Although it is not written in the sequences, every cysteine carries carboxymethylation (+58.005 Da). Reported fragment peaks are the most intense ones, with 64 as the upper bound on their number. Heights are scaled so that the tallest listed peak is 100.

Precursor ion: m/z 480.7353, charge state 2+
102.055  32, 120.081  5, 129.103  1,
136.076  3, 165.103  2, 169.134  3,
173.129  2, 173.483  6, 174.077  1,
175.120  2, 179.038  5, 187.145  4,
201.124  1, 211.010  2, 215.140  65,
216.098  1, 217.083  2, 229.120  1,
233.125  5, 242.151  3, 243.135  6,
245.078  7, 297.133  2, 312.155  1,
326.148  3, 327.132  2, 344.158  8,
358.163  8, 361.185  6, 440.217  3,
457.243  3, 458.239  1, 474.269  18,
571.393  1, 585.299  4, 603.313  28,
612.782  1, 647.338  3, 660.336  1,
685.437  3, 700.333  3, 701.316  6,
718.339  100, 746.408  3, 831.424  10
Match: ELDELADR, 99%
PTMs: none | Molecular formula: C39H65N11O17 | Monoisotopic mass: 959.4560 Da | Precursor error: +0.1 ppm | Explained intensity: 82% | Bond coverage: 6 of 7 | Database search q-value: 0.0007 | Source protein: MYH6_7 (MEDL_36671, A0A8S3SYT5) | Protein positions: 1119-1126 | Taxon: Mytilus edulis | Observed mass: 959.456 Da | Stretches of unproven order: A6-D7
Identified fragments: 175.120 = y1, 361.185 = y3, 474.269 = y4, 603.313 = y5, 718.339 = y6, 831.424 = y7, 243.135 = b2, 358.163 = b3, 344.158 = y3-NH3, 457.243 = y4-NH3, 585.299 = y5-H2O, 700.333 = y6-H2O, 701.316 = y6-NH3, 102.055 = a1, 215.140 = a2, 201.124 = int LD-CO, 217.083 = int DE-CO, 229.120 = int LD, 245.078 = int DE

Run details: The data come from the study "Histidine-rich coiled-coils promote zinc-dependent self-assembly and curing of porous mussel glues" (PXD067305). In terms of species, the sample is from Mytilus edulis. Proteins were digested with trypsin. Spectra were acquired on Orbitrap Fusion.